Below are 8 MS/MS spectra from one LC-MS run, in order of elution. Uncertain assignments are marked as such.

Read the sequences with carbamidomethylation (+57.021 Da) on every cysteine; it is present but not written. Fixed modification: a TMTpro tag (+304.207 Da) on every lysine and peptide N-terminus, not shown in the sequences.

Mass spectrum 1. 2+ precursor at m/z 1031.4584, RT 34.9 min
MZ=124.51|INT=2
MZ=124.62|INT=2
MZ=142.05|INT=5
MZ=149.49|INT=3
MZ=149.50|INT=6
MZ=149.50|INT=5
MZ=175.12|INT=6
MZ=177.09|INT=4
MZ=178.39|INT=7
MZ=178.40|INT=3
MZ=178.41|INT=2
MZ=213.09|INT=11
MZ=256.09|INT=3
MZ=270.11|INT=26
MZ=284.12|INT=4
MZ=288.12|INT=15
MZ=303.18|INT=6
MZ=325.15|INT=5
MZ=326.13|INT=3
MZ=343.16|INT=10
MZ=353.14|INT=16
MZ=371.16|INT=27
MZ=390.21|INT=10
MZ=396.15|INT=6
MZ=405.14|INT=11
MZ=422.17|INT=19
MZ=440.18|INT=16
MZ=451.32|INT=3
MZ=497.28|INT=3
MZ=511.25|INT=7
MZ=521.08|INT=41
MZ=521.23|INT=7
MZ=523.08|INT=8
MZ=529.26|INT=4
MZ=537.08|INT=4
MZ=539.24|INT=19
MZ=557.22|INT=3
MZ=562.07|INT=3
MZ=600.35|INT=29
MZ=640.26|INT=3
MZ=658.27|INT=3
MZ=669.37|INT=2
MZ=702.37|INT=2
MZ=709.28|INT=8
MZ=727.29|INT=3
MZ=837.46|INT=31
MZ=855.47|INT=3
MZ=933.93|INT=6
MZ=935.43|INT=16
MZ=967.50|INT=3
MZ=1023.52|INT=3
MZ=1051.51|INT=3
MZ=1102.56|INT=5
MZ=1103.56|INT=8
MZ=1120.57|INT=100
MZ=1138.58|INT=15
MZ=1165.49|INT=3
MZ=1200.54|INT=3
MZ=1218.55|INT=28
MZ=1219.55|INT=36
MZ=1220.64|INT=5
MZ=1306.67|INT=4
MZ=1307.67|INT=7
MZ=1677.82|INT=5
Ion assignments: no assignments
Peptide candidates: unknown
Precursor neutral mass: 2060.902 Da

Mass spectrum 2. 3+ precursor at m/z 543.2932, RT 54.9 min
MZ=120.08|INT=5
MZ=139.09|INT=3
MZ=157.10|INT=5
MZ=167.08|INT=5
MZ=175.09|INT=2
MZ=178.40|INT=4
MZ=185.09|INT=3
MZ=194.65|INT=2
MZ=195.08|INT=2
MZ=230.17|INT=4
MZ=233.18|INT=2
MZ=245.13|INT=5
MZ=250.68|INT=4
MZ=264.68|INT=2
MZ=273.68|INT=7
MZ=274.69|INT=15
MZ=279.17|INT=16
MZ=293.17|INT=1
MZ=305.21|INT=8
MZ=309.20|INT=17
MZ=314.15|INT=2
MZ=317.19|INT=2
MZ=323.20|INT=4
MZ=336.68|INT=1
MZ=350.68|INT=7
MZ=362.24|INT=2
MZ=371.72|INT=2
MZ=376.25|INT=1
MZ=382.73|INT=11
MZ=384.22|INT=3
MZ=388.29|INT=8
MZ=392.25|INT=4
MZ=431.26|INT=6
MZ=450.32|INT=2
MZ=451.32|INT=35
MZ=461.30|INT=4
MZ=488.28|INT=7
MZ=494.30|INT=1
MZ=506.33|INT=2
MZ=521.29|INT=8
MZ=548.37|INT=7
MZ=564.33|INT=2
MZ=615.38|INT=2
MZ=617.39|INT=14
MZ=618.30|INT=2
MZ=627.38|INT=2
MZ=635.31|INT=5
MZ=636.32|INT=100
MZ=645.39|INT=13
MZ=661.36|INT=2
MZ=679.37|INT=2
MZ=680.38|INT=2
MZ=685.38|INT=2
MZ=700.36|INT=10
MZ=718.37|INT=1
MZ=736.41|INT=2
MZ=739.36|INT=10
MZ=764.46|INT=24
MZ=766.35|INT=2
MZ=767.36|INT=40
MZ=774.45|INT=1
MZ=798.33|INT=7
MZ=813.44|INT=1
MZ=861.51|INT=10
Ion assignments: 157.10 int(SP-CO), 167.08 int(SP-H2O), 185.09 int(SP), 274.69 y2++, 305.21 whole tag, 309.20 y3-H2O++, 392.25 a1, 451.32 y1, 521.29 b2, 548.37 y2, 617.39 y3-H2O, 618.30 b3-H2O, 636.32 b3
Peptide candidates:
1. DTDDIESPK (confidence 30%)
Precursor neutral mass: 1626.858 Da

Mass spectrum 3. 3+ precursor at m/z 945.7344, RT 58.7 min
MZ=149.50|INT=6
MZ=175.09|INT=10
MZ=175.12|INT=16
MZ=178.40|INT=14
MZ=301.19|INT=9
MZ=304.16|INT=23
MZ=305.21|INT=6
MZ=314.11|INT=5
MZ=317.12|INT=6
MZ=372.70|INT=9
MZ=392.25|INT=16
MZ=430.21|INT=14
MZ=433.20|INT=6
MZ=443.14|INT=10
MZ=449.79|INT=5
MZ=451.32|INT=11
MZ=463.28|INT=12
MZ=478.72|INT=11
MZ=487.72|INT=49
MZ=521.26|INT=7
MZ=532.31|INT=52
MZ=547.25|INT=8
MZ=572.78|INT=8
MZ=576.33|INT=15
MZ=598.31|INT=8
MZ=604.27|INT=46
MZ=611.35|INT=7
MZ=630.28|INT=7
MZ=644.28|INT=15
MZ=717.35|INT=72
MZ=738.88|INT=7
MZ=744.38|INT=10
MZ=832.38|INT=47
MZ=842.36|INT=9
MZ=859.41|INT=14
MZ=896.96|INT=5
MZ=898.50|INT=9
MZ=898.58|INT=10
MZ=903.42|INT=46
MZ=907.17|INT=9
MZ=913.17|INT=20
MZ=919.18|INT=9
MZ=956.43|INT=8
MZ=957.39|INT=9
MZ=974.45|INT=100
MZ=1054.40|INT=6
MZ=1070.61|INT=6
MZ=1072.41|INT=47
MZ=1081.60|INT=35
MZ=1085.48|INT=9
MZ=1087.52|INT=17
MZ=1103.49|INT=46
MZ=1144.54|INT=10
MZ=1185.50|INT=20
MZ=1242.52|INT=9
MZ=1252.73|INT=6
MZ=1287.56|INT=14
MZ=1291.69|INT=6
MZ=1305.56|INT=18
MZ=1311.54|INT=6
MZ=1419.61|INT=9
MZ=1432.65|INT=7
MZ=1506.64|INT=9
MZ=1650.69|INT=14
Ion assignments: no assignments
Peptide candidates: no reliable match
Precursor neutral mass: 2834.181 Da

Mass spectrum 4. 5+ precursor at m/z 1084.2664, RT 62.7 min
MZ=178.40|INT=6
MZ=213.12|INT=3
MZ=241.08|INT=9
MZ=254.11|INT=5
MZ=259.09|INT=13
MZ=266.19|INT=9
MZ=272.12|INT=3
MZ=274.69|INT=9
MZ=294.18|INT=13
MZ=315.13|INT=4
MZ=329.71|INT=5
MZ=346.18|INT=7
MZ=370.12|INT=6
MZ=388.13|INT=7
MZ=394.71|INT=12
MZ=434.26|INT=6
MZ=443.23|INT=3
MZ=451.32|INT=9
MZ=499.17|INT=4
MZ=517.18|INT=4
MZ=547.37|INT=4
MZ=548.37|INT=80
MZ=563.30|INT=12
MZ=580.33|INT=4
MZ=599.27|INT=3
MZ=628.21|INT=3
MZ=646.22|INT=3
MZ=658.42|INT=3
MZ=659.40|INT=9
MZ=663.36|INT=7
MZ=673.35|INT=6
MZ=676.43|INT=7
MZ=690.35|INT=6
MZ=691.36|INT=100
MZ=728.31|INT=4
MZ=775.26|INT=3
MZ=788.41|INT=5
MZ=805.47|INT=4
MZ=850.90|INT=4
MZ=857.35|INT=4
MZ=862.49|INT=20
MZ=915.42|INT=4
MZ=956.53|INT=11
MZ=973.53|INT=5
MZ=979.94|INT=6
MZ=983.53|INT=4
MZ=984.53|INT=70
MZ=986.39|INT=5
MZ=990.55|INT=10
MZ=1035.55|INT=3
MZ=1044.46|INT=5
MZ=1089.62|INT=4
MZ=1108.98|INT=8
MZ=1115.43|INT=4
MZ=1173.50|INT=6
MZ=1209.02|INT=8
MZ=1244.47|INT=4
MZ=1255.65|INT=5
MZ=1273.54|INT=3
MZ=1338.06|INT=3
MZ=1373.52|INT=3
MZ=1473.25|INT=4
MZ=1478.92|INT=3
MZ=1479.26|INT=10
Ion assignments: no assignments
Peptide candidates: unidentified
Precursor neutral mass: 5416.296 Da

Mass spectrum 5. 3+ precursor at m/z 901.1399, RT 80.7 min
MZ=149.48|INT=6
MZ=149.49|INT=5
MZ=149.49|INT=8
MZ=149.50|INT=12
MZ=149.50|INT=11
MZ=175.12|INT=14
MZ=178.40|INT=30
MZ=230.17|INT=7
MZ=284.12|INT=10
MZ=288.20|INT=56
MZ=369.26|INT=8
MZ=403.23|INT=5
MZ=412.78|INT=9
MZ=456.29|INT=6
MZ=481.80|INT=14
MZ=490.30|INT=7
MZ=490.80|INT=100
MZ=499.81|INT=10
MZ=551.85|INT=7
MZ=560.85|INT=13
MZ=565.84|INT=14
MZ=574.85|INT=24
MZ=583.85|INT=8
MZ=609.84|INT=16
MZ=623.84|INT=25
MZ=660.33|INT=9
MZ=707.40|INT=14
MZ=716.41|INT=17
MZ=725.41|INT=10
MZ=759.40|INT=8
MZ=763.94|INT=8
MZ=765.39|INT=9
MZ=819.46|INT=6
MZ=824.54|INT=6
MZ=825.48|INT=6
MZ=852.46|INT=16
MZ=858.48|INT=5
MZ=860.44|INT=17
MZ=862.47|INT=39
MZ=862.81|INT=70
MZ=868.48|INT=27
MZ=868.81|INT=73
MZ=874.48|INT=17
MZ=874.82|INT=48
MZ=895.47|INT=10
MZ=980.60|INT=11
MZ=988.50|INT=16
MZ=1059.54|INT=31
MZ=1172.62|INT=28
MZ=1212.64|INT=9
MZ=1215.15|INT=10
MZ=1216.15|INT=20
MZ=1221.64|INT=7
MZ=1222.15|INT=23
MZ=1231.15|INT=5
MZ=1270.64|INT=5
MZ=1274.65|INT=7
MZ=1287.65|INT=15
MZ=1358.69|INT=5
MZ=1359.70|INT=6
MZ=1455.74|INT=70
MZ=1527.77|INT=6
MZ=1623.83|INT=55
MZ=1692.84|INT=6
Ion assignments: no assignments
Peptide candidates: no reliable match
Precursor neutral mass: 2700.398 Da

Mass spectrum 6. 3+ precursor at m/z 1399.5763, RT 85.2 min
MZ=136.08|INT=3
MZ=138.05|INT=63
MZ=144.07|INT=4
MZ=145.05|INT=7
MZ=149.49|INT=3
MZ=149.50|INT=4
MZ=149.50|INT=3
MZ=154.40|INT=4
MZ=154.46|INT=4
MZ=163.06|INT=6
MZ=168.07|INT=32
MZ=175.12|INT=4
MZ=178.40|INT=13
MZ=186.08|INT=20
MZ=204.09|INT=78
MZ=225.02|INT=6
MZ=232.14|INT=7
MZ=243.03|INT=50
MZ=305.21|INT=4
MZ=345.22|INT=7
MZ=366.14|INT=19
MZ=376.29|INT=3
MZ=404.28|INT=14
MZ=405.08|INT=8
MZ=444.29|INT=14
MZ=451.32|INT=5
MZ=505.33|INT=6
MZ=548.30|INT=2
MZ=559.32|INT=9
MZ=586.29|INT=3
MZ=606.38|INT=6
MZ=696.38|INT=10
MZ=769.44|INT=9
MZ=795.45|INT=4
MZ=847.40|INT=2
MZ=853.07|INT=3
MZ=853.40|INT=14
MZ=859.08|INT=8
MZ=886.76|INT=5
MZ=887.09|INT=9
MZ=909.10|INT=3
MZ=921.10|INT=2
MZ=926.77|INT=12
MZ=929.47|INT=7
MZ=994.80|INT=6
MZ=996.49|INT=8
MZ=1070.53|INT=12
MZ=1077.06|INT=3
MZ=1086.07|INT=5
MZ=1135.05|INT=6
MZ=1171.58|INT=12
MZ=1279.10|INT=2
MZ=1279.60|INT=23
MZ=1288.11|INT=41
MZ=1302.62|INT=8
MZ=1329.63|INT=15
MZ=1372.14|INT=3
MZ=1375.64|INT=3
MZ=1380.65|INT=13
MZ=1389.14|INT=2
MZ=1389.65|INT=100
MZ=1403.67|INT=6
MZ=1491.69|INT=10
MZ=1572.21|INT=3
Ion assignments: no assignments
Peptide candidates: unknown
Precursor neutral mass: 4195.707 Da

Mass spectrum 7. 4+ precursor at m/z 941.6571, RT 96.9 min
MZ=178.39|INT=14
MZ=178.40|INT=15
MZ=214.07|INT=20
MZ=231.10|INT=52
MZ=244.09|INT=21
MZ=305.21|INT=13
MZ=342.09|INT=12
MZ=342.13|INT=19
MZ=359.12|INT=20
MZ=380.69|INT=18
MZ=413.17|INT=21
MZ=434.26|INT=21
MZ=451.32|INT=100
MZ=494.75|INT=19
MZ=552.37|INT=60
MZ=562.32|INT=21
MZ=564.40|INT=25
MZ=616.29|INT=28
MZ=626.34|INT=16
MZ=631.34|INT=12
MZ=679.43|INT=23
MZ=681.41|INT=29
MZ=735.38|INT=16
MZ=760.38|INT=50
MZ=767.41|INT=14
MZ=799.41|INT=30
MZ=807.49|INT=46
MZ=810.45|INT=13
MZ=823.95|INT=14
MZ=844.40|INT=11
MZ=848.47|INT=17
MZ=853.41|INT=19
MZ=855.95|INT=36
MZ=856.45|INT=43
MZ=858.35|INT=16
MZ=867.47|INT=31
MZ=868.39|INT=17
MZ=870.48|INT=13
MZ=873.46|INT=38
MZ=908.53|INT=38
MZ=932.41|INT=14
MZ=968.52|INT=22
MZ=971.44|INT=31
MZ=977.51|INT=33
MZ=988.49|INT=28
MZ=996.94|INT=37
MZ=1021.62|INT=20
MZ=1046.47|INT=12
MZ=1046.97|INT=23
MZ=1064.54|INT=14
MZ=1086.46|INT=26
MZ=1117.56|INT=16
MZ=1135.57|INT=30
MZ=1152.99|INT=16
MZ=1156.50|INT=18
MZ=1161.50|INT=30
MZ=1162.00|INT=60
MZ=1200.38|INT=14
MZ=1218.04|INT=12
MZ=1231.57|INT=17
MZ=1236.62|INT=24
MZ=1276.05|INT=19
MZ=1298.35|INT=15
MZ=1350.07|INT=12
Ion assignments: no assignments
Peptide candidates: no confident match
Precursor neutral mass: 3762.599 Da

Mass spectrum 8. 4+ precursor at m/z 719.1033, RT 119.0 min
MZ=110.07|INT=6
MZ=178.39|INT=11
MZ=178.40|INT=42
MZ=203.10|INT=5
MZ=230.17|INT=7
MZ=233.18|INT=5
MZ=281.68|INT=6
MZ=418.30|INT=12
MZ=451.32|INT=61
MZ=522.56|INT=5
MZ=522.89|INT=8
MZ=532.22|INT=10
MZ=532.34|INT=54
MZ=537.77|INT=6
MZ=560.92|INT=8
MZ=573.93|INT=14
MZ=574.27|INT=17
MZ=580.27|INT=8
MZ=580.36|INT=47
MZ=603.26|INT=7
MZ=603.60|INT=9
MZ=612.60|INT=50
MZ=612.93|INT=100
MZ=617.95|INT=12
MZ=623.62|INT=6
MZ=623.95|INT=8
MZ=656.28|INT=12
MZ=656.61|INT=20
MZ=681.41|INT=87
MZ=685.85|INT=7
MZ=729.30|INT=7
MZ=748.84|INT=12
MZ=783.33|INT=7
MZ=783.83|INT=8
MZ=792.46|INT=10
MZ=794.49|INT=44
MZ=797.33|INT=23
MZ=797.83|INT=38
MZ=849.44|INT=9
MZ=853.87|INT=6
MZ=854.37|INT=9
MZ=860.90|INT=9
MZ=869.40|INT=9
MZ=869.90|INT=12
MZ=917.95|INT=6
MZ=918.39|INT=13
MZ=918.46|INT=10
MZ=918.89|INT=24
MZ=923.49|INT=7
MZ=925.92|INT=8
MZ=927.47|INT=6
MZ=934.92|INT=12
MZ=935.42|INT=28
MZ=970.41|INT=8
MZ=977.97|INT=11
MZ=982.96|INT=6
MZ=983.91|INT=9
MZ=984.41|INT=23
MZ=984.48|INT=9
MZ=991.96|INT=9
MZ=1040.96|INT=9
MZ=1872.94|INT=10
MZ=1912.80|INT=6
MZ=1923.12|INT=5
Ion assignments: no assignments
Peptide candidates: none found
Precursor neutral mass: 2872.384 Da

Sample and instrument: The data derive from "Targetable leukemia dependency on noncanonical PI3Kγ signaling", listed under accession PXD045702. Source organism: Homo sapiens. Sample details: extract: phosphopeptide enrichment (Fe-NTA). The peptides come from proteins digested with trypsin. Fragmentation: HCD; instrument: Orbitrap Fusion Lumos.